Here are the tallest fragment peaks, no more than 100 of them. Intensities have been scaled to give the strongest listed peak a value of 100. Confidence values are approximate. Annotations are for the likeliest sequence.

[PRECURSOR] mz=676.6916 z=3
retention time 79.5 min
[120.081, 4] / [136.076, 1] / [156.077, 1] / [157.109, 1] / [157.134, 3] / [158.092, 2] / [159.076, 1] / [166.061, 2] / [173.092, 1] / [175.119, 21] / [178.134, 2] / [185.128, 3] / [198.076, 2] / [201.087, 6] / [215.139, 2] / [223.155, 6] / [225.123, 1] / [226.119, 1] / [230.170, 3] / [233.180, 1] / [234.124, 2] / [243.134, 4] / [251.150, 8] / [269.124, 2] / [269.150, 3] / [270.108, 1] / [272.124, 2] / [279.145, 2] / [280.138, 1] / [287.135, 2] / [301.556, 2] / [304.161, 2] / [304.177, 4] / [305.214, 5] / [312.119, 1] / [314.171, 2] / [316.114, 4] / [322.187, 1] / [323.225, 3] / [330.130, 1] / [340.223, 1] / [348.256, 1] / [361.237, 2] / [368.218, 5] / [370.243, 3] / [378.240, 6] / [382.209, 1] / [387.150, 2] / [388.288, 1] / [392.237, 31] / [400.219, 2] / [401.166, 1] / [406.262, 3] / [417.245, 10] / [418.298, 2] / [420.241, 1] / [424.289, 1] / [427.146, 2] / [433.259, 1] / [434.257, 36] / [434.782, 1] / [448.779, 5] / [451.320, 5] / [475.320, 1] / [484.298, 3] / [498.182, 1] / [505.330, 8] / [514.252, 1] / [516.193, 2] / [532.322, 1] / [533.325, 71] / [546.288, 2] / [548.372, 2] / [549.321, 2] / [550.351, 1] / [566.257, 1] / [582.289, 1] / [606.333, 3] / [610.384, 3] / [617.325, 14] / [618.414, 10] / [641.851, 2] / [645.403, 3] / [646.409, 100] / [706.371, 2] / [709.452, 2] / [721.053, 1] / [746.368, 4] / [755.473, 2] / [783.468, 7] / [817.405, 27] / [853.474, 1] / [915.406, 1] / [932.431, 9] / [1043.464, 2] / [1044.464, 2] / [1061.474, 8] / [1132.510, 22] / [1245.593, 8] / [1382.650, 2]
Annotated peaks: y1 (175.12), y2 (304.16), y3 (417.25), y4 (546.29), y5 (617.33), y6 (746.37), y7 (817.41), y8 (932.43), y9 (1061.47), y10 (1132.51), y11 (1245.59), y12 (1382.65), b1 (434.26), b2 (533.33), b3 (646.41), b4 (783.47), b4(2+) (392.24), b5(2+) (448.78), b6(2+) (484.30), b8(2+) (606.33), b9(2+) (641.85), b10(2+) (706.37), y1-H2O (157.11), y1-NH3 (158.09), y2-NH3 (287.14), y3-NH3 (400.22), y8-NH3 (915.41), y9-H2O (1043.46), a1 (406.26), a2 (505.33), a3 (618.41), a4 (755.47), int LA-CO (157.13), int AE-CO (173.09), int LA (185.13), int AE (201.09), int EL-CO (215.14), int IH-CO (223.16), int EL-H2O (225.12), int EL (243.13), int IH (251.15), int AEA (272.12), int EAE-H2O (312.12), int LAE (314.17), int AED (316.11), int HLA (322.19), int EAE (330.13), int AEDA (387.15), int AEAE (401.17), intact tag (305.21), y9-H2O+i (1044.46)
Best match: (tmtpro)-EVIHLAEDAEAELER
Estimated confidence: confident
Modified residues: a TMTpro tag on the N-terminus | Molecular formula: C81[13C]7H143N21[15N]2O31 | Monoisotopic mass: 2027.0496 Da | Explained intensity: 83% | Cleavages seen: 14 of 14 | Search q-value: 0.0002 | Precursor neutral mass: 2027.053 Da

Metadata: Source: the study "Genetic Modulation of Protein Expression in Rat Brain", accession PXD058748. Organism of origin: Rattus norvegicus. Experimental condition: material: whole brain. Digestion was done with trypsin. The measurements used Orbitrap Fusion as the mass spectrometer and HCD for fragmentation.